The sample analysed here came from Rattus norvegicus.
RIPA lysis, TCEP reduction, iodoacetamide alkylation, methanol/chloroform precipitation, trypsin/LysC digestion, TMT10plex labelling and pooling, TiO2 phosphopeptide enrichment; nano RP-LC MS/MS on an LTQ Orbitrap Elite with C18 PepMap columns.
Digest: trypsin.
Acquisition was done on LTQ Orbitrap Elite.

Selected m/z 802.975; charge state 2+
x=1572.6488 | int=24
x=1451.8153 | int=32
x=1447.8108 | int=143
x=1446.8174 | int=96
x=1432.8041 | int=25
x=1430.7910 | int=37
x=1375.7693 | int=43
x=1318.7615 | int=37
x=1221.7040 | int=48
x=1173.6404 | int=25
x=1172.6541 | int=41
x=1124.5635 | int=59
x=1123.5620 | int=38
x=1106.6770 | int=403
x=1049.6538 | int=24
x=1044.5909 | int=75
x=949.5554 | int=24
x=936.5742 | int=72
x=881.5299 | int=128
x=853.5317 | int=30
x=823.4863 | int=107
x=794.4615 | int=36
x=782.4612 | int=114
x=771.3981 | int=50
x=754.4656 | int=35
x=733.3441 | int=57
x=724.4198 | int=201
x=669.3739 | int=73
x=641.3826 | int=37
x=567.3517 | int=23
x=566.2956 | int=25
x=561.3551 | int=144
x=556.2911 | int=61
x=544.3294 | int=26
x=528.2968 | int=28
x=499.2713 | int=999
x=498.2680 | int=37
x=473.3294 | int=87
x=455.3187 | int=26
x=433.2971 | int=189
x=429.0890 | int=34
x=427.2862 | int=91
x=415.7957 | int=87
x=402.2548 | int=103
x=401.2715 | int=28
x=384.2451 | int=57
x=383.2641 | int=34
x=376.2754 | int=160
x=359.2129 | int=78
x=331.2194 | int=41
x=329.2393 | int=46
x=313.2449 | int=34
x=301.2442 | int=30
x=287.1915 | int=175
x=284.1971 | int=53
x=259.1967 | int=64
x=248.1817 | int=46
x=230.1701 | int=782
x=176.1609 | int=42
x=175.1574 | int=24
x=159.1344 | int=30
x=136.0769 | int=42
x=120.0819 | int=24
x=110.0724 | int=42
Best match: [TMT6plex]-GPN[Deamidated]GLLVYQGK[TMT6plex]
Reliability: 99%
Modified residues: a TMT 6/10/11-plex tag on the N-terminus, deamidation on N3 and a TMT 6/10/11-plex tag on K11
Chemical formula: C68[13C]8H123N15[15N]2O20
Explained intensity: 72%
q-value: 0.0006
Protein: NADH-cytochrome b5 reductase 3 (Cyb5r3, P20070)
Protein positions: 144-154
Neutral mass: 1603.935 Da
Assignments: 376.2754 is y1; 433.2971 is y2; 561.3551 is y3; 724.4198 is y4; 823.4863 is y5; 936.5742 is y6; 1049.6538 is y7; 1106.6770 is y8; 1221.7040 is y9; 1318.7615 is y10; 287.1915 is b1; 384.2451 is b2; 499.2713 is b3; 556.2911 is b4; 669.3739 is b5; 782.4612 is b6; 881.5299 is b7; 1044.5909 is b8; 1172.6541 is b9; 544.3294 is y3-17; 259.1967 is a1; 528.2968 is a4; 641.3826 is a5; 754.4656 is a6; 853.5317 is a7; 794.4615 is prec-17^2; 284.1971 is int(GLL); 383.2641 is int(GLLV); 136.0769 is immonium Y; 230.1701 is tag ion